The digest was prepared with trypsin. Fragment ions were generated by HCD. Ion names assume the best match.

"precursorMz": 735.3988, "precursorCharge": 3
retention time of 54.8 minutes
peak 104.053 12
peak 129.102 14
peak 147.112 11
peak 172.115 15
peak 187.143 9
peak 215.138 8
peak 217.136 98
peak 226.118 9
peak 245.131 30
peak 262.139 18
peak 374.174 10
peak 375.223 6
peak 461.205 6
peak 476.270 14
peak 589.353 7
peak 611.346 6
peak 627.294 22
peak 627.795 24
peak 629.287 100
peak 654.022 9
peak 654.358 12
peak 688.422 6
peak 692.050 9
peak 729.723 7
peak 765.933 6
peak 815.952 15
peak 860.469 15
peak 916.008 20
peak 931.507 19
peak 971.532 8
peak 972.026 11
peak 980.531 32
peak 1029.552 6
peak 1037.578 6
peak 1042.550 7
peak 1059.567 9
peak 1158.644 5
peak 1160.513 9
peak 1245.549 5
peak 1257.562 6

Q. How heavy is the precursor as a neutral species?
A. From (m/z − 1.00728) × 3 we get 2203.175 Da.

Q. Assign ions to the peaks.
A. [(147.112, "y1 +K"), (262.139, "y2 +D"), (375.223, "y3 +I"), (476.270, "y4 +T"), (589.353, "y5 +I"), (688.422, "y6 +V"), (860.469, "y8 +GD"), (931.507, "y9 +A"), (1059.567, "y10 +Q"), (1158.644, "y11 +V"), (815.952, "y15(2+)"), (916.008, "y17(2+) +SL"), (980.531, "y18(2+) +E"), (654.022, "y18(3+)"), (245.131, "b2 +MI"), (374.174, "b3 +E"), (461.205, "b4 +S"), (972.026, "b18(2+)"), (129.102, "y1-18"), (971.532, "y18-18(2+)"), (217.136, "a2"), (729.723, "precursor-17(3+)"), (187.143, "int(LT-28)"), (215.138, "int(LT)"), (104.053, "Imm-M"), (654.358, "y18(3+) 13C")]

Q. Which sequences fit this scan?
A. {"MIESLTKDKVQAGDVITIDK": "99%"}